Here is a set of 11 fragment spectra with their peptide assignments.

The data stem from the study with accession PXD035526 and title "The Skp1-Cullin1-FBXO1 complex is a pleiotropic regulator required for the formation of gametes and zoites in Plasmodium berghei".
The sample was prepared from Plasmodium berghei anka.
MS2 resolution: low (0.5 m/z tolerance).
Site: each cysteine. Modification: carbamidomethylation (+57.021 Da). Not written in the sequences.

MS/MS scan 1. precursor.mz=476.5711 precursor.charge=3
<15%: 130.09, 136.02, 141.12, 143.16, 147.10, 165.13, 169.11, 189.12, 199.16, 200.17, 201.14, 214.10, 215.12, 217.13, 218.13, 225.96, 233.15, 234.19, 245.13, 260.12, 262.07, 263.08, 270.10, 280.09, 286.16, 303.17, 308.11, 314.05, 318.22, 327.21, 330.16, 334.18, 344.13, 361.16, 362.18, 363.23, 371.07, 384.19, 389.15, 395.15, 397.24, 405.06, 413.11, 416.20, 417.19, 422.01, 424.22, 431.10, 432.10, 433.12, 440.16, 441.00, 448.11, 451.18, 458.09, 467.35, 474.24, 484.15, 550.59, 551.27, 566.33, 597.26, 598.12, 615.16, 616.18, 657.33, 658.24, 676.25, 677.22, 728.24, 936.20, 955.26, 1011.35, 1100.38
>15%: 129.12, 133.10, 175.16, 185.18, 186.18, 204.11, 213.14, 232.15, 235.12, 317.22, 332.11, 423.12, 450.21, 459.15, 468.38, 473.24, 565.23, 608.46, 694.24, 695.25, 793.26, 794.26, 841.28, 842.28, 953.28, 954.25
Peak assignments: 175.16 (y1); 303.17 (y2); 450.21 (y3); 565.23 (y4); 694.24 (y5); 232.15 (y5+++); 793.26 (y6); 397.24 (y6++); 953.28 (y7); 1100.38 (y8); 550.59 (y8++); 608.46 (y9++); 213.14 (b2); 458.09 (b4-NH3); 423.12 (b7-H2O++); 185.18 (a2); 451.18 (y3 isotope); 566.33 (y4 isotope); 695.25 (y5 isotope); 794.26 (y6 isotope); 954.25 (y7 isotope)
Putative IDs:
  LVN[+0.9840]FCVEDFKR [very strong, 99%]
Theoretical neutral mass: 1426.6915 Da
Explained intensity: 45%
Bond coverage: 9 of 10

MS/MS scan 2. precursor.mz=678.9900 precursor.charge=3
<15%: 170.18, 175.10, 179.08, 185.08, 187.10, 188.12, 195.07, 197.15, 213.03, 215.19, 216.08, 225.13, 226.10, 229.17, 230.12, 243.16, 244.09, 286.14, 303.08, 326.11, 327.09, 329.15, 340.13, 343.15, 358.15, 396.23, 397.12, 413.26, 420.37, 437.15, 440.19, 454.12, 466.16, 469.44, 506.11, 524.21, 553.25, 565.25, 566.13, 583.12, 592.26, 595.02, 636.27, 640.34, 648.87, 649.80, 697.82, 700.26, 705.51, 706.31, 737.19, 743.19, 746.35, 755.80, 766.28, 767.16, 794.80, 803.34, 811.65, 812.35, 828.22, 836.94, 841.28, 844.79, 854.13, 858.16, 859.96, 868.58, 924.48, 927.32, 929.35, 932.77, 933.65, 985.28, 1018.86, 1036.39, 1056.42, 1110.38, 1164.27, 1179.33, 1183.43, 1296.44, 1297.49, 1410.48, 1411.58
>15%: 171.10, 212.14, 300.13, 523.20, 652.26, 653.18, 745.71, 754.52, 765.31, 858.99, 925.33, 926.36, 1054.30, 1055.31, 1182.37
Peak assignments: 175.10 (y1); 303.08 (y2); 466.16 (y3); 523.20 (y4); 652.26 (y5); 765.31 (y6); 925.33 (y7); 1054.30 (y8); 1182.37 (y9); 1296.44 (y10); 648.87 (y10++); 1410.48 (y11); 706.31 (y11++); 754.52 (y12++); 811.65 (y13++); 868.58 (y14++); 932.77 (y15++); 171.10 (b2); 300.13 (b3); 413.26 (b4); 1110.38 (b10); 286.14 (y2-NH3); 1036.39 (y8-H2O); 524.21 (y4 isotope); 653.18 (y5 isotope); 766.28 (y6 isotope); 926.36 (y7 isotope); 1055.31 (y8 isotope); 1183.43 (y9 isotope); 1297.49 (y10 isotope)
Putative IDs:
  GLELDPNNKECIEGYQR [very strong, 99%]
Theoretical neutral mass: 2033.9477 Da
Explained intensity: 56%
Bond coverage: 15 of 16

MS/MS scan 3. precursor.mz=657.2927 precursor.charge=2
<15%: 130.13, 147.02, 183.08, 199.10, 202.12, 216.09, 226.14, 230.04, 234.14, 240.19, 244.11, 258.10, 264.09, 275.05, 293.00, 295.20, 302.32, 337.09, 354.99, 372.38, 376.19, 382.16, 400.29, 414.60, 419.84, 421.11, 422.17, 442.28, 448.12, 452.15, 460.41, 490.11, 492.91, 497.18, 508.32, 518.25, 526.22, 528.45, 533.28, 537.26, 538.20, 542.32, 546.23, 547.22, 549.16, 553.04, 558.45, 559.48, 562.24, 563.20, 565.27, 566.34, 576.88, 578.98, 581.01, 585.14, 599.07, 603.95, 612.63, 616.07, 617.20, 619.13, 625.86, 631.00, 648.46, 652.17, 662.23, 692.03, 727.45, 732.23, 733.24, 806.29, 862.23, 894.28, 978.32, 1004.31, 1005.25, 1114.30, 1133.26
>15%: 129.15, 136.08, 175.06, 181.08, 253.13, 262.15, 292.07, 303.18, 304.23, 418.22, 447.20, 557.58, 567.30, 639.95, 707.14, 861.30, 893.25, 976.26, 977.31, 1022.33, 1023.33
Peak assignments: 175.06 (y1); 303.18 (y2); 418.22 (y3); 547.22 (y4); 707.14 (y5); 806.29 (y6); 893.25 (y7); 447.20 (y7++); 1022.33 (y8); 292.07 (b2); 421.11 (b3); 275.05 (b2-NH3); 490.11 (b4-H2O); 264.09 (a2); 648.46 (parent-H2O++); 894.28 (y7 isotope); 1023.33 (y8 isotope)
Putative IDs:
  YQESVCEN[+0.9840]KR [very strong, 99%]
Theoretical neutral mass: 1312.5718 Da
Explained intensity: 29%
Bond coverage: 8 of 9

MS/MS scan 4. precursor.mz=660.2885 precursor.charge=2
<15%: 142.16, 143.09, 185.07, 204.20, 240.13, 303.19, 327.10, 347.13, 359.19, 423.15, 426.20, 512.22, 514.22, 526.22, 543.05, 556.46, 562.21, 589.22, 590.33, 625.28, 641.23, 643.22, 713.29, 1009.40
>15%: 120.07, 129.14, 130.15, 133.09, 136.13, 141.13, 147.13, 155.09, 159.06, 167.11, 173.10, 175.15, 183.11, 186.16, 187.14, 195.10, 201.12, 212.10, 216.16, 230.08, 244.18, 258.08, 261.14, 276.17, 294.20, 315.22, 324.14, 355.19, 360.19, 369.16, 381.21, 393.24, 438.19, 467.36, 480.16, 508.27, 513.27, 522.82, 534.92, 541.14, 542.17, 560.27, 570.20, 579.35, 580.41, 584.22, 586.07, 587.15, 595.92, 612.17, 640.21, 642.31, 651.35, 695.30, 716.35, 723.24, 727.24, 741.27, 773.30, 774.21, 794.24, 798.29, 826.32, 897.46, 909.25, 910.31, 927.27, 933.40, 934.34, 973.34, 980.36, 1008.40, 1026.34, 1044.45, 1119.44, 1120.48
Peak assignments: 147.13 (y1); 294.20 (y2); 393.24 (y3); 508.27 (y4); 579.35 (y5); 716.35 (y6); 773.30 (y7); 933.40 (y8); 467.36 (y8++); 1119.44 (y10); 560.27 (y10++); 595.92 (y11++); 201.12 (b2); 258.08 (b3); 741.27 (b7); 927.27 (b9); 1026.34 (b10); 129.14 (y1-H2O); 276.17 (y2-H2O); 1044.45 (y9-H2O); 183.11 (b2-H2O); 240.13 (b3-H2O); 369.16 (b4-H2O); 723.24 (b7-H2O); 794.24 (b8-H2O); 1008.40 (b10-H2O); 173.10 (a2); 230.08 (a3); 359.19 (a4); 651.35 (parent-H2O++); 120.07 (immonium F); 774.21 (y7 isotope); 934.34 (y8 isotope); 1009.40 (b10-H2O isotope); 1120.48 (y10 isotope)
Putative IDs:
  EAGECGHADVFK [very strong, 99%]
Theoretical neutral mass: 1318.5612 Da
Explained intensity: 45%
Bond coverage: 11 of 11

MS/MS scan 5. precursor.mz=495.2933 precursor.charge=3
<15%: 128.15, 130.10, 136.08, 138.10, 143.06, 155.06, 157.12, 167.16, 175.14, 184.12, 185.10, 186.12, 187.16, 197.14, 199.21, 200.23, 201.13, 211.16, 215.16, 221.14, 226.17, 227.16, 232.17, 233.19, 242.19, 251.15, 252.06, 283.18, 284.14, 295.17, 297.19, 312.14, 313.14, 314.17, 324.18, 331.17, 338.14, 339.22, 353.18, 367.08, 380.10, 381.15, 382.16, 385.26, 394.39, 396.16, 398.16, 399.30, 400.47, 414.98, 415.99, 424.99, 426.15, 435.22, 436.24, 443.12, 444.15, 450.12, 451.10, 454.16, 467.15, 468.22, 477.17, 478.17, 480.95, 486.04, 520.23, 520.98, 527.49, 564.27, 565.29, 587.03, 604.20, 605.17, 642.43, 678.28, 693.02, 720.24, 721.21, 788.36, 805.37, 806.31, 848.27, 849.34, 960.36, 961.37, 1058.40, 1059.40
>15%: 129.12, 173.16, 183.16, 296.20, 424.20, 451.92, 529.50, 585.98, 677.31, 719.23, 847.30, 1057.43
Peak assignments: 331.17 (y3); 444.15 (y4); 604.20 (y5); 719.23 (y6); 847.30 (y7); 424.20 (y7++); 960.36 (y8); 480.95 (y8++); 1057.43 (y9); 529.50 (y9++); 585.98 (y10++); 201.13 (b2); 314.17 (b3); 605.17 (y5 isotope); 720.24 (y6 isotope); 848.27 (y7 isotope); 961.37 (y8 isotope); 1058.40 (y9 isotope)
Putative IDs:
  VTLLPLKDCIVGR [very strong, 99%]
Theoretical neutral mass: 1482.8592 Da
Explained intensity: 41%
Bond coverage: 9 of 12

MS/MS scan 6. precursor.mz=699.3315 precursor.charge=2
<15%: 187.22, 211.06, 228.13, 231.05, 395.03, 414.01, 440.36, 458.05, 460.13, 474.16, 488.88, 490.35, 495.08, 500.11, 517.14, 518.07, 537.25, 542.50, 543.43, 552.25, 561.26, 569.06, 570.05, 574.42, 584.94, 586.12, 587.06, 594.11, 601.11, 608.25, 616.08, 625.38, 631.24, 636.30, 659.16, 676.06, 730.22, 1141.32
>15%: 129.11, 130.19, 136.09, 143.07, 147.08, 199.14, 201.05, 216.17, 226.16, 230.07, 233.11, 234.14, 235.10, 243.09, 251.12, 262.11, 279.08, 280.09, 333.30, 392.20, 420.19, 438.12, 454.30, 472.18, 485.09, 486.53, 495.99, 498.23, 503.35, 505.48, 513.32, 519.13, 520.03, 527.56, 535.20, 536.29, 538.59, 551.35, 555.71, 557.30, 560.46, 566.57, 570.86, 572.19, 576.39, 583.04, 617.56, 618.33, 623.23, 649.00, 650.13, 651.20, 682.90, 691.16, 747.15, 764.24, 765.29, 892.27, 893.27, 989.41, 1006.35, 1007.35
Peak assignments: 147.08 (y1); 234.14 (y2); 420.19 (y4); 535.20 (y5); 650.13 (y6); 764.24 (y7); 1006.35 (y9); 279.08 (b2); 392.20 (b3); 129.11 (y1-H2O); 989.41 (y9-NH3); 251.12 (a2); 765.29 (y7 isotope); 1007.35 (y9 isotope)
Putative IDs:
  YDINKNN[+0.9840]DSVSK [strong, 85%]
  YDINKN[+0.9840]NDSVSK [very weak, 10%]
These differ only in where the modification sits.
Theoretical neutral mass: 1396.6470 Da
Explained intensity: 30%
Bond coverage: 8 of 11

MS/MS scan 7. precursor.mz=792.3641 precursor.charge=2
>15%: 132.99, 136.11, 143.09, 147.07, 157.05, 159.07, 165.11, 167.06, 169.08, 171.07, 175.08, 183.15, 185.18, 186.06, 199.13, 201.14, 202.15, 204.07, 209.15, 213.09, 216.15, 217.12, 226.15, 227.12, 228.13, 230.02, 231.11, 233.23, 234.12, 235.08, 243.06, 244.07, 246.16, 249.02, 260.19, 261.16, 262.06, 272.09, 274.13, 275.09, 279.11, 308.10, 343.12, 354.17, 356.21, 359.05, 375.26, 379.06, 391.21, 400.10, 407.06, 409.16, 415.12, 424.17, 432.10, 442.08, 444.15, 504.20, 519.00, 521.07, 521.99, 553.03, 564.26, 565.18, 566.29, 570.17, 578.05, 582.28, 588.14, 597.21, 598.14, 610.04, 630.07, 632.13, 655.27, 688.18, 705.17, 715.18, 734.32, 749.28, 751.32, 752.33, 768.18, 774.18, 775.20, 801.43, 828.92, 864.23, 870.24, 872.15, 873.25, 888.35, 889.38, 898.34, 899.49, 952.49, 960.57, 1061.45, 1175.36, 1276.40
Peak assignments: 147.07 (y1); 260.19 (y2); 407.06 (y3); 521.07 (y4); 751.32 (y6); 898.34 (y7); 1061.45 (y8); 1175.36 (y9); 1276.40 (y10); 308.10 (b2); 409.16 (b3); 243.06 (y2-NH3); 734.32 (y6-NH3); 136.11 (immonium Y); 752.33 (y6 isotope); 899.49 (y7 isotope)
Putative IDs:
  FCTNYFTENFLK [very strong, 99%]
Theoretical neutral mass: 1582.7126 Da
Explained intensity: 22%
Bond coverage: 9 of 11

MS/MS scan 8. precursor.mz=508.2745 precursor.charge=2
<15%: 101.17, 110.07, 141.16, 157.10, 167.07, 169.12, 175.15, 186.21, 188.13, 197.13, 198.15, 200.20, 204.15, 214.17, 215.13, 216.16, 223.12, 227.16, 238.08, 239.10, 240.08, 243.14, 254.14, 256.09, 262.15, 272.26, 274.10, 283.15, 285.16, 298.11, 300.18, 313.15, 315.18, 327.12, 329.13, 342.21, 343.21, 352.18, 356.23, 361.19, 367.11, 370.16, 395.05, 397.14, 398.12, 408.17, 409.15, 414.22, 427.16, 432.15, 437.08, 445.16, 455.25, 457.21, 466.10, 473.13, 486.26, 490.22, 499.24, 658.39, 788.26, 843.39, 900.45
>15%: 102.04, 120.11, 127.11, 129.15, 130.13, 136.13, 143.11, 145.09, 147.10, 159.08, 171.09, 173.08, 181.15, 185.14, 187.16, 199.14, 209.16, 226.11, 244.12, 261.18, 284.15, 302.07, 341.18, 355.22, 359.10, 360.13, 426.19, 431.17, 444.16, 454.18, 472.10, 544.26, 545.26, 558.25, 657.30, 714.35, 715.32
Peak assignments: 147.10 (y1); 261.18 (y2); 360.13 (y3); 431.17 (y4); 544.26 (y5); 657.30 (y6); 714.35 (y7); 843.39 (y8); 900.45 (y9); 173.08 (b2); 302.07 (b3); 359.10 (b4); 472.10 (b5); 129.15 (y1-H2O); 243.14 (y2-H2O); 244.12 (y2-NH3); 414.22 (y4-NH3); 454.18 (b5-H2O); 145.09 (a2); 274.10 (a3); 499.24 (parent-H2O++); 361.19 (y3 isotope); 432.15 (y4 isotope); 545.26 (y5 isotope); 658.39 (y6 isotope); 715.32 (y7 isotope)
Putative IDs:
  N[+0.9840]GEGIIAVNK [very strong, 99%]
Theoretical neutral mass: 1014.5346 Da
Explained intensity: 45%
Bond coverage: 9 of 9

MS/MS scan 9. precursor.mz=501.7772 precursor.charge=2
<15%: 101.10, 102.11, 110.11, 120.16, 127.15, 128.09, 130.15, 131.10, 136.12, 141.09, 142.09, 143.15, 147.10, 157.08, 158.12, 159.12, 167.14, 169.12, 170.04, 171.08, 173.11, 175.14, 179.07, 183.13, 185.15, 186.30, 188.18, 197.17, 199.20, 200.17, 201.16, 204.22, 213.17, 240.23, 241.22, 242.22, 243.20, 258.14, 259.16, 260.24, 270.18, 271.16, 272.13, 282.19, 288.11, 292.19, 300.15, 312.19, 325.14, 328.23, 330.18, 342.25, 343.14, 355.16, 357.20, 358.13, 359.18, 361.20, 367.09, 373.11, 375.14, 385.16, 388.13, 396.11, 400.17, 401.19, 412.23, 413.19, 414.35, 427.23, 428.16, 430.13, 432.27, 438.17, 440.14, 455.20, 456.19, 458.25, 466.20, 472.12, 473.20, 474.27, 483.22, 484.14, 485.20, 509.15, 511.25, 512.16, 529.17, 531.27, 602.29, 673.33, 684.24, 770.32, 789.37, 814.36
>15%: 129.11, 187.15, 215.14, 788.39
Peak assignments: 147.10 (y1); 260.24 (y2); 361.20 (y3); 432.27 (y4); 531.27 (y5); 602.29 (y6); 673.33 (y7); 788.39 (y8); 215.14 (b2); 330.18 (b3); 401.19 (b4); 472.12 (b5); 129.11 (y1-H2O); 243.20 (y2-NH3); 197.17 (b2-H2O); 312.19 (b3-H2O); 455.20 (b5-NH3); 187.15 (a2); 373.11 (a4); 789.37 (y8 isotope)
Putative IDs:
  DVN[+0.9840]AAVATIK [very strong, 99%]
Theoretical neutral mass: 1001.5393 Da
Explained intensity: 40%
Bond coverage: 8 of 9

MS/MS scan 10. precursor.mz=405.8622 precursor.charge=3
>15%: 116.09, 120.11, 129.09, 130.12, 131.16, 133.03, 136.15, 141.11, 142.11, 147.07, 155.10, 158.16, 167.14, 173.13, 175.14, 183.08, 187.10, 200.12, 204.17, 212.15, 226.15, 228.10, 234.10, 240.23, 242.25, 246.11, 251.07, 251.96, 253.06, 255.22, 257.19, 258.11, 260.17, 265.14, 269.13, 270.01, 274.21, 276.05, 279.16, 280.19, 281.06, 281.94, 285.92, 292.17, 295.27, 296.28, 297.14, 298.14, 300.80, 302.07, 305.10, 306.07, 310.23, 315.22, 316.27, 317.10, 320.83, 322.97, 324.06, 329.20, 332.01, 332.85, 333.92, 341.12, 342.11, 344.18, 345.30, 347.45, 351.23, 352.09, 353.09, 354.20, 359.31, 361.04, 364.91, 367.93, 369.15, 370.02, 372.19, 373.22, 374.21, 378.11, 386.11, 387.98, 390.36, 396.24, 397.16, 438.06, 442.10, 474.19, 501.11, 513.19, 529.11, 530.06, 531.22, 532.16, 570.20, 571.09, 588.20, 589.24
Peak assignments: 175.14 (y1); 274.21 (y2); 373.22 (y3); 474.19 (y4); 531.22 (y5); 588.20 (y6); 298.14 (b2); 369.15 (b3); 529.11 (b4); 370.02 (b3 isotope); 530.06 (b4 isotope); 532.16 (y5 isotope); 589.24 (y6 isotope)
Putative IDs:
  CHACVGGTVVR [very strong, 99%]
Theoretical neutral mass: 1214.5648 Da
Explained intensity: 25%
Bond coverage: 9 of 10

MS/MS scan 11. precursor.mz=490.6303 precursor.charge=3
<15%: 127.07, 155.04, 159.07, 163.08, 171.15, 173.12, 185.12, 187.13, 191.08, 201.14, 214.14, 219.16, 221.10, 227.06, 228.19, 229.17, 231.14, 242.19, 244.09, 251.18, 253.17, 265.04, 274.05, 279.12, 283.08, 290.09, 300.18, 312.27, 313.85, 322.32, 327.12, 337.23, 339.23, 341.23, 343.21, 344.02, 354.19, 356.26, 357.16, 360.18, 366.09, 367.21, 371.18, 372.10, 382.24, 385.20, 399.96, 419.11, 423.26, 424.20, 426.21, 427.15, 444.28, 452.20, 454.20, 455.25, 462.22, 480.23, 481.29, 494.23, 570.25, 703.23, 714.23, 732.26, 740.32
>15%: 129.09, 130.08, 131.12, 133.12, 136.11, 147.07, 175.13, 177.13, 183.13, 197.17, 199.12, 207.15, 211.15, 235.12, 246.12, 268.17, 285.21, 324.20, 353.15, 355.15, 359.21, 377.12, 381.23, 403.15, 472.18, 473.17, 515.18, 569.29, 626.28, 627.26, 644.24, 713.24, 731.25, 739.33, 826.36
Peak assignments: 147.07 (y1); 246.12 (y2); 359.21 (y3); 472.18 (y4); 569.29 (y5); 626.28 (y6); 313.85 (y6++); 739.33 (y7); 355.15 (b3); 515.18 (b4); 644.24 (b5); 731.25 (b6); 366.09 (b6++); 129.09 (y1-H2O); 454.20 (y4-H2O); 327.12 (a3); 826.36 (y8 or b7-H2O); 360.18 (y3 isotope); 570.25 (y5 isotope); 627.26 (y6 isotope); 732.26 (b6 isotope); 740.32 (y7 isotope)
Putative IDs:
  KIICESLGPLIVK [very strong, 99%]
Theoretical neutral mass: 1468.8687 Da
Explained intensity: 37%
Bond coverage: 10 of 12